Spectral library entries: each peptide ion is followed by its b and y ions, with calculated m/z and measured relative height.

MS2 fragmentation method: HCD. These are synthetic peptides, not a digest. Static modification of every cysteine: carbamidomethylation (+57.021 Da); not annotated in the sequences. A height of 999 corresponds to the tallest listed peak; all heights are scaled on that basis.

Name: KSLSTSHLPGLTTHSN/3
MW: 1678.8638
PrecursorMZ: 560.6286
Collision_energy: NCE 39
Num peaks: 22
133.0608 430 y1
216.1343 125 b2
220.0928 289 y2
329.2183 58 b3
357.1517 840 y3
371.1981 642 b7 2+
413.7063 453 y8 2+
416.2504 42 b4
427.7402 57 b8 2+
458.1994 342 y4
504.7773 30 b10 2+
517.2980 57 b5
559.2471 282 y5
561.3193 146 b11 2+
604.3301 624 b6
672.3311 122 y6
676.3337 163 y13 2+
729.3526 443 y7
741.3890 869 b7
826.4053 999 y8
854.4730 248 b8
939.4894 48 y9

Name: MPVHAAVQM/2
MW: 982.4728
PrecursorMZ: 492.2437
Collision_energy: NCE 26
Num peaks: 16
150.0583 580 y1
268.6361 22 b5 2+
278.1169 201 y2
304.1547 150 b6 2+
328.1689 74 b3
353.6889 136 b7 2+
377.1853 25 y3
417.7182 329 b8 2+
426.7234 51 y8 2+
465.2278 74 b4
536.2650 110 b5
607.3021 479 b6
656.3185 30 y6
706.3705 999 b7
834.4291 581 b8
852.4396 166 y8

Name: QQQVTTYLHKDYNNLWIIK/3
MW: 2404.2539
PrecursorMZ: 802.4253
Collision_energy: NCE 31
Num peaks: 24
147.1128 613 y1
257.1244 591 b2
260.1969 739 y2
373.2809 415 y3
385.1830 139 b3
550.2802 71 b9 2+
559.3602 297 y4
653.8613 169 y10 2+
672.4443 52 y5
722.3908 502 y11 2+
753.3728 73 b12 2+
778.9328 232 y12 2+
786.4872 49 y6
860.4645 229 y13 2+
900.5302 71 y7
910.9883 274 y14 2+
961.5121 999 y15 2+
962.4942 977 b8
1011.0464 431 y16 2+
1063.5935 226 y8
1075.0757 339 y17 2+
1178.6205 493 y9
1306.7155 297 y10
1443.7743 98 y11

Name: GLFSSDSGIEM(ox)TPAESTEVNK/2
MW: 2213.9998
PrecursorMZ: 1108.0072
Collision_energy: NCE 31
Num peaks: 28
147.1128 108 y1
171.1128 68 b2
261.1557 395 y2
318.1812 176 b3
360.2242 253 y3
405.2133 104 b4
489.2667 142 y4
492.2453 23 b5
590.3144 155 y5
607.2722 57 b6
677.3464 361 y6
694.3043 76 b7
751.3257 123 b8
806.3890 185 y7
864.4098 134 b9
877.4261 70 y8
905.9042 15 y17 2+
974.4789 999 y9
993.4524 49 b10
1075.5266 331 y10
1140.4878 53 b11
1222.5620 189 y11
1241.5354 21 b12
1351.6046 311 y12
1464.6886 53 y13
1521.7101 104 y14
1608.7422 54 y15
1723.7690 18 y16

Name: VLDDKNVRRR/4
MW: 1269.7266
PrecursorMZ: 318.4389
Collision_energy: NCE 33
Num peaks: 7
175.1190 999 y1
276.8474 120 y6 3+
315.1897 145 y7 3+
350.7199 249 y5 2+
414.7674 428 y6 2+
472.2809 356 y7 2+
529.7943 548 y8 2+

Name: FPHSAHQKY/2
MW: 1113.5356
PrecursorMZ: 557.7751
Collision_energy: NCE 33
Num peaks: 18
182.0812 39 y1
245.1284 145 b2
310.1761 319 y2
382.1874 170 b3
403.1906 73 b7 2+
435.7145 999 y7 2+
438.2347 67 y3
467.2381 133 b8 2+
469.2194 38 b4
484.2408 573 y8 2+
540.2565 112 b5
575.2936 98 y4
646.3307 116 y5
677.3154 157 b6
733.3628 320 y6
805.3740 142 b7
870.4217 383 y7
967.4744 32 y8

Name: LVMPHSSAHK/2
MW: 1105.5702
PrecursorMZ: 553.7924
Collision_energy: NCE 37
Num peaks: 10
147.1128 300 y1
213.1598 999 b2
284.1717 169 y2
333.6695 404 y6 2+
382.1959 492 y7 2+
447.7162 93 y8 2+
529.2729 326 y5
666.3318 317 y6
763.3846 914 y7
894.4250 227 y8

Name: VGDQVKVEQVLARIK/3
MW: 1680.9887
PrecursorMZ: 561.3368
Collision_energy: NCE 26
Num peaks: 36
147.1128 56 y1
157.0972 139 b2
244.1712 14 y4 2+
260.1969 16 y2
272.1241 88 b3
300.7132 119 y5 2+
350.2474 80 y6 2+
363.7109 7 b7 2+
400.1827 110 b4
414.2767 88 y7 2+
416.2980 36 y3
428.2322 44 b8 2+
478.7980 48 y8 2+
487.3351 353 y4
492.2614 310 b9 2+
499.2511 118 b5
541.7957 146 b10 2+
592.3797 220 y10 2+
598.3377 28 b11 2+
600.4191 592 y5
627.3461 47 b6
641.9139 199 y11 2+
699.4875 197 y6
705.9432 175 y12 2+
711.9068 37 b13 2+
726.4145 49 b7
763.4567 359 y13 2+
768.4489 47 b14 2+
791.9674 999 y14 2+
827.5461 53 y7
855.4570 76 b8
956.5887 24 y8
983.5156 141 b9
1055.6571 18 y9
1082.5841 52 b10
1183.7521 9 y10

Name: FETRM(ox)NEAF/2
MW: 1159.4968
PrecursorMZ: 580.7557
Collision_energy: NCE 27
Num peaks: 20
166.0863 623 y1
237.1234 357 y2
277.1183 354 b2
341.1549 4 b5 2+
366.1660 21 y3
378.1660 23 b3
398.1763 136 b6 2+
462.6976 999 b7 2+
480.2089 53 y4
498.2162 531 b8 2+
507.2215 16 y8 2+
534.2671 56 b4
627.2443 5 y5
681.3025 54 b5
783.3454 40 y6
795.3454 125 b6
884.3931 319 y7
924.3880 528 b7
995.4251 484 b8
1013.4357 81 y8